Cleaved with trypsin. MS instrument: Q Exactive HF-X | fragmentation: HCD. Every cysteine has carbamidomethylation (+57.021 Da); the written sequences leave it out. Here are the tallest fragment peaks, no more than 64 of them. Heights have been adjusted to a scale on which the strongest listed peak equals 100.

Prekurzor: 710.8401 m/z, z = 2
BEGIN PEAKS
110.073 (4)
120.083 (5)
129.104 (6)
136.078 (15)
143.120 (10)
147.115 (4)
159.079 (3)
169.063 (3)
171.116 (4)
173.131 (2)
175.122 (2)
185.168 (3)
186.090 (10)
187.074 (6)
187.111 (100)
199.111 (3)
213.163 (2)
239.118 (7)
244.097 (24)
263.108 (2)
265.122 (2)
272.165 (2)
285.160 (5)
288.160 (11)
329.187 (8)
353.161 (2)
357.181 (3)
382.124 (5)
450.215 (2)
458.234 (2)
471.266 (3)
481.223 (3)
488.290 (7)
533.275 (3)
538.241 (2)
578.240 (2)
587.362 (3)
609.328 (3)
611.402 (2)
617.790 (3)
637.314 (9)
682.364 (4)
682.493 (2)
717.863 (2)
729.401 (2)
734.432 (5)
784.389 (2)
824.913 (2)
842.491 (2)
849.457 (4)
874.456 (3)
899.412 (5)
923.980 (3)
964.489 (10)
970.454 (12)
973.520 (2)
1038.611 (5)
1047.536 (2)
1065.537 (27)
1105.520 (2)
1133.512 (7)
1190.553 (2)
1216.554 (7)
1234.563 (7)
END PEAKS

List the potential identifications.
THNQGVFDAYTPA (confidence 99%)

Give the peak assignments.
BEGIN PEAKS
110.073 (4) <Imm-H>
120.083 (5) <Imm-F>
129.104 (6) <?>
136.078 (15) <Imm-Y>
143.120 (10) <?>
147.115 (4) <?>
159.079 (3) <int DA-CO>
169.063 (3) <?>
171.116 (4) <int TP-CO>
173.131 (2) <?>
175.122 (2) <?>
185.168 (3) <?>
186.090 (10) <int QG>
187.074 (6) <int DA>
187.111 (100) <y2>
199.111 (3) <int TP>
213.163 (2) <?>
239.118 (7) <b2>
244.097 (24) <?>
263.108 (2) <int FD>
265.122 (2) <int YT>
272.165 (2) <?>
285.160 (5) <int QGV>
288.160 (11) <y3>
329.187 (8) <?>
353.161 (2) <b3>
357.181 (3) <?>
382.124 (5) <?>
450.215 (2) <b8^2>
458.234 (2) <?>
471.266 (3) <?>
481.223 (3) <b4>
488.290 (7) <?>
533.275 (3) <?>
538.241 (2) <b5>
578.240 (2) <?>
587.362 (3) <?>
609.328 (3) <?>
611.402 (2) <?>
617.790 (3) <b11^2>
637.314 (9) <b6>
682.364 (4) <?>
682.493 (2) <?>
717.863 (2) <?>
729.401 (2) <?>
734.432 (5) <?>
784.389 (2) <b7>
824.913 (2) <?>
842.491 (2) <?>
849.457 (4) <?>
874.456 (3) <?>
899.412 (5) <b8>
923.980 (3) <?>
964.489 (10) <?>
970.454 (12) <b9>
973.520 (2) <?>
1038.611 (5) <?>
1047.536 (2) <?>
1065.537 (27) <?>
1105.520 (2) <a10>
1133.512 (7) <b10>
1190.553 (2) <?>
1216.554 (7) <b11-H2O>
1234.563 (7) <b11>
END PEAKS

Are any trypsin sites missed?
No, none.